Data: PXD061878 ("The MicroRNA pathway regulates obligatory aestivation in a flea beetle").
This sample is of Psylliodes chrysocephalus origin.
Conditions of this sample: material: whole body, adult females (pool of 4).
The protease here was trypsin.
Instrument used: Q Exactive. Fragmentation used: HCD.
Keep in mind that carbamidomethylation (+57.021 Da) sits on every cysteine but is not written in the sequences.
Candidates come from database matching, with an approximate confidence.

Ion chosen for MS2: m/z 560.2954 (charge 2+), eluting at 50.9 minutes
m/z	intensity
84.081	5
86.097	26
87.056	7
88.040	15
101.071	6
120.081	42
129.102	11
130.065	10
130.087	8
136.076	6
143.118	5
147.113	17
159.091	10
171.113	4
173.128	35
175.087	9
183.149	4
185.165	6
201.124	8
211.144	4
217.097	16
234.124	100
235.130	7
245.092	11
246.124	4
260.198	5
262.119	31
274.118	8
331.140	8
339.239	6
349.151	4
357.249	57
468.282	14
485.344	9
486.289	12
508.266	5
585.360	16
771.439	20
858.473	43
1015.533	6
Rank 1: NFSWVEPLK (very strong)
Precursor error: +0.2 ppm
Share of listed intensity explained: 77%
Protein match: Fatty acid synthase (PSYICH_LOCUS15116, A0A9P0DBQ1)
Position in protein: 1315-1323
Species: Psylliodes chrysocephalus
Measured neutral mass: 1118.576 Da
Annotation: a2 234.12; y3 357.25; y7 858.47; Imm-F 120.08; b2 262.12; Imm-L/I 86.10; y6 771.44; y1 147.11; y5 585.36; y4-H2O 468.28; y4 486.29; y1-H2O 129.10; b2-NH3 245.09; Imm-W 159.09; b3-H2O 331.14; SW internal 274.12; y1-NH3 130.09; a2 isotope 235.13; a1 87.06; y3-H2O 339.24; y2 260.20; Imm-K-NH3 84.08; PL-CO internal 183.15; SW-CO internal 246.12; PL internal 211.14; b3 349.15